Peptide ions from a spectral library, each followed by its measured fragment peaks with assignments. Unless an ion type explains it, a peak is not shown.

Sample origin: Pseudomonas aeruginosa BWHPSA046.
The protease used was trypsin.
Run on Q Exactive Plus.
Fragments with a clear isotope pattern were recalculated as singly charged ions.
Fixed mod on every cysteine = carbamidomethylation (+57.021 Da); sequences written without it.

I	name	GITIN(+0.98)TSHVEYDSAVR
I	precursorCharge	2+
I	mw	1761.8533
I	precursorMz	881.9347
mz,Height,label
171.112,11,b2
175.119,18,y1
254.150,17,b3-H2O
272.161,25,b3
367.235,7,b4-H2O
432.255,12,y4
538.264,9,y9 2+
581.774,7,y10 2+
632.299,7,y11 2+
796.876,11,y14 2+
839.388,19,y7
872.920,17,precursor-H2O 2+
938.457,20,y8
1075.505,17,y9
1162.547,37,y10
1263.590,7,y11
1378.629,49,y12
1491.706,27,y13
1762.854,100,precursor
$$$$
How sure: 99%